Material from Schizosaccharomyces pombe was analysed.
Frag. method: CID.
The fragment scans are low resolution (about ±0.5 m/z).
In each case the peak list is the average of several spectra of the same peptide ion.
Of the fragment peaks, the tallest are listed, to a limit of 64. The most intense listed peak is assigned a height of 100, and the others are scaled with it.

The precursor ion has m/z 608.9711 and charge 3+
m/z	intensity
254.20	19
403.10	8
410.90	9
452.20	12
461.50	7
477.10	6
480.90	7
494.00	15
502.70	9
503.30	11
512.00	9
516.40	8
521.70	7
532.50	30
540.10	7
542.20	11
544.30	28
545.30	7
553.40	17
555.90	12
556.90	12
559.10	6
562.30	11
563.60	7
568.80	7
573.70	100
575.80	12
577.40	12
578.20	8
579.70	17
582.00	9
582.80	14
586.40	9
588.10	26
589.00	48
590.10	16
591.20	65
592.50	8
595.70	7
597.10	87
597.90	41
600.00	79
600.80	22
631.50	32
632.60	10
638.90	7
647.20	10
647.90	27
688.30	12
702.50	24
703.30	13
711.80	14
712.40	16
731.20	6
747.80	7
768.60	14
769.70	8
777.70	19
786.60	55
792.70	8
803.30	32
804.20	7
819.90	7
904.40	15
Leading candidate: RPHWDQTTTAVELDR
Chance of being right: 99%
Close rivals: none in contention
Elemental formula: C78H121N25O26; Source protein: Large subunit GTPase 1 (lsg1, Q10190); Protein positions: 113-127; Stretches of unproven order: R1-P2, H3-W4, D5-Q6, D14-R15
Peak labels: 403.10 (y3); 532.50 (y4); 631.50 (y5); 702.50 (y6); 803.30 (y7); 904.40 (y8); 786.60 (y13^2); 254.20 (b2); 577.40 (b4); 410.90 (b6^2); 461.50 (b7^2); 512.00 (b8^2); 562.30 (b9^2); 711.80 (b12^2); 768.60 (b13^2); 589.00 (b10-18^2); 632.60 (y5 iso1); 804.20 (y7 iso1)